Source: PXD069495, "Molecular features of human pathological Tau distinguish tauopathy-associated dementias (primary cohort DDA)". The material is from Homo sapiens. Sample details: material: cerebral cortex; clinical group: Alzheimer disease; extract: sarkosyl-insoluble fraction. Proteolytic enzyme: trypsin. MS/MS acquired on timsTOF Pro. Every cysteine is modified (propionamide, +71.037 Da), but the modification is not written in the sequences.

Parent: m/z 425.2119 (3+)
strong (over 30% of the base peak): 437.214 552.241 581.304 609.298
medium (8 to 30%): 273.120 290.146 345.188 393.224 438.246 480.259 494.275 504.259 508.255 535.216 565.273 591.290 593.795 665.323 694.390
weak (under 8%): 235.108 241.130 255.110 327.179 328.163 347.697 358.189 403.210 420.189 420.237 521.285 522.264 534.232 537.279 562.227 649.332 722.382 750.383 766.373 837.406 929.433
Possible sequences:
* STRYTLDFDR [near certain, 99%]
Modified residues: none
Theoretical neutral mass: 1272.6099 Da
Cleavages seen: 7 of 9
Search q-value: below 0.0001
Species: Homo sapiens
Observed mass: 1272.614 Da
Cleavage: one end was not made by the enzyme
Ion assignments:
| m/z | ion |
|---|---|
| 273.12 | y2-NH3 |
| 290.15 | y2 |
| 327.18 | b3-H2O |
| 328.16 | b3-NH3 |
| 345.19 | b3 |
| 420.19 | y3-NH3 |
| 437.21 | y3 |
| 480.26 | a4 |
| 508.26 | b4 |
| 522.26 | internal-TRYT |
| 534.23 | y4-H2O |
| 535.22 | y4-NH3 |
| 552.24 | y4 |
| 581.30 | a5 |
| 591.29 | b5-H2O |
| 593.80 | y9++ |
| 609.30 | b5 |
| 665.32 | y5 |
| 694.39 | a6 |
| 722.38 | b6 |
| 766.37 | y6 |
| 837.41 | b7 |
| 929.43 | y7 |